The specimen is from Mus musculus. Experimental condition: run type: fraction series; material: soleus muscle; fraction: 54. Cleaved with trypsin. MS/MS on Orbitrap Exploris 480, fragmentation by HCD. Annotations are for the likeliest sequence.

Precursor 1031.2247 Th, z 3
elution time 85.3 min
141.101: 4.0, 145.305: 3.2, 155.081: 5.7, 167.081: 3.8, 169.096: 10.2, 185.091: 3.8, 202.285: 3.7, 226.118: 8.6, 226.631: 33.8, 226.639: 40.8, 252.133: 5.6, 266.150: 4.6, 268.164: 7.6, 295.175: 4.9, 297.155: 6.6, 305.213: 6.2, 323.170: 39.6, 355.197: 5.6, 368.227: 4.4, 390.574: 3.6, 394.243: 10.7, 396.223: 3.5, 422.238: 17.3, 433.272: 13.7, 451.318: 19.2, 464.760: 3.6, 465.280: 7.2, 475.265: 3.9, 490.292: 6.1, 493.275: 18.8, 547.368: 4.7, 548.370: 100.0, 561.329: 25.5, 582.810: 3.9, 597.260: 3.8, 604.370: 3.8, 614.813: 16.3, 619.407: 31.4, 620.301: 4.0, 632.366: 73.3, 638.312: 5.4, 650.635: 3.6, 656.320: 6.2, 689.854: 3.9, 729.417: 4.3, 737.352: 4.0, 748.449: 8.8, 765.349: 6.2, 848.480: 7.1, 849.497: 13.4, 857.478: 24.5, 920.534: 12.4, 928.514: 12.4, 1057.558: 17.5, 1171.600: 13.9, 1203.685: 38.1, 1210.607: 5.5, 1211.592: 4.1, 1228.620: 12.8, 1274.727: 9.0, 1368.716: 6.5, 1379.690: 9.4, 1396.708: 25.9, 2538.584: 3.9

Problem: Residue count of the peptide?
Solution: 27 residues in total.

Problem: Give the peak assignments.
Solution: y1 +K(+304.21) = 451.32, y2 +P = 548.37, y3 +A = 619.41, y4 +E = 748.45, y5 +T = 849.50, y6 +A = 920.53, y9 +PSV = 1203.69, y10 +A = 1274.73, y15(2+) = 848.48, b1 +(+304.21)-Q = 433.27, b2 +G = 490.29, b3 +A = 561.33, b4 +A = 632.37, b5 +P = 729.42, b6 +Q = 857.48, b7 +A = 928.51, b8 +E = 1057.56, b9 +N = 1171.60, b10 +G = 1228.62, b12 +PA = 1396.71, b10-H2O = 1210.61, b10-NH3 = 1211.59, b12-NH3 = 1379.69, a4 = 604.37, a12 = 1368.72, int AP-CO = 141.10, int GP = 155.08, int PS-H2O = 167.08, int AP = 169.10, int PS = 185.09, int PQ = 226.12, int PGP = 252.13, int PAP = 266.15, int PAV = 268.16, int APQ = 297.16, int GPAP = 323.17, int VAPS = 355.20, int PGPAV = 422.24, int PGPAVA = 493.28, int PQAENG = 597.26, tag ion = 305.21

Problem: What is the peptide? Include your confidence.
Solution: {"(+304.21)-QGAAPQAENGPAPGPAVAPSVATEAPK(+304.21)": "99%"}

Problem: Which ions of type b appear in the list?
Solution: b1, b2, b3, b4, b5, b6, b7, b8, b9, b10 and b12.

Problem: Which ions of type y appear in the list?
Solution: y1, y2, y3, y4, y5, y6, y9, y10 and y15.